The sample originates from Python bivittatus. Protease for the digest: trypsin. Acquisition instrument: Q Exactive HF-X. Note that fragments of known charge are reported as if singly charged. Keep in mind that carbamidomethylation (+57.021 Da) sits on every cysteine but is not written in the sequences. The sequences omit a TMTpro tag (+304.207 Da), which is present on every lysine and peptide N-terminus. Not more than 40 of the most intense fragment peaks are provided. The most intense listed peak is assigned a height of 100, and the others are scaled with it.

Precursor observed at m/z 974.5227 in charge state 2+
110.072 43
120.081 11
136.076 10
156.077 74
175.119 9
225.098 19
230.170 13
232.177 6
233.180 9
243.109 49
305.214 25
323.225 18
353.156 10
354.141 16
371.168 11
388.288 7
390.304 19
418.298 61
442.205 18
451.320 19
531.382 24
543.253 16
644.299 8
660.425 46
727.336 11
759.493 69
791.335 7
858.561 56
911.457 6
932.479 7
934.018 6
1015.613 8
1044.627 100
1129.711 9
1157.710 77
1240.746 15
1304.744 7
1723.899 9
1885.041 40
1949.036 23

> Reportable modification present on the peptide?
Yes, modified as follows: oxidation on M9.

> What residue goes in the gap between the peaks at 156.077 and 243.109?
The gap equals 87.032 and corresponds to serine (S), which has a residue mass of 87.032.

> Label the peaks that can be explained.
| m/z | ion |
|---|---|
| 156.077 | y1 +H |
| 243.109 | y2 +S |
| 371.168 | y3 +Q |
| 442.205 | y4 +A |
| 543.253 | y5 +T |
| 644.299 | y6 +T |
| 791.335 | y7 +M(+15.99) |
| 418.298 | b1 +I |
| 531.382 | b2 +I |
| 660.425 | b3 +E |
| 759.493 | b4 +V |
| 858.561 | b5 +V |
| 1044.627 | b7 +DA |
| 1157.710 | b8 +I |
| 1304.744 | b9 +M(+15.99) |
| 225.098 | y2-H2O |
| 353.156 | y3-H2O |
| 354.141 | y3-NH3 |
| 727.336 | y7-CH4SO |
| 911.457 | y9-CH4SO |
| 1240.746 | b9-CH4SO |
| 390.304 | a1 |
| 1129.711 | a8 |
| 110.072 | immonium H |
| 305.214 | tag ion |

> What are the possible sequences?
IIEVVDAIM(+15.99)TTAQSH
Confidence: almost certain, 99%

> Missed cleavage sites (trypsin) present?
Zero missed sites.

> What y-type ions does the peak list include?
y1, y2, y3, y4, y5, y6 and y7.

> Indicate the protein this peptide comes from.
ATP-dependent 6-phosphofructokinase (PFKP, A0A9F2PLJ8), residues 184 to 198.

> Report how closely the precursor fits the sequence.
Calculation gives m/z 974.5227, hence an error of 0.0 ppm.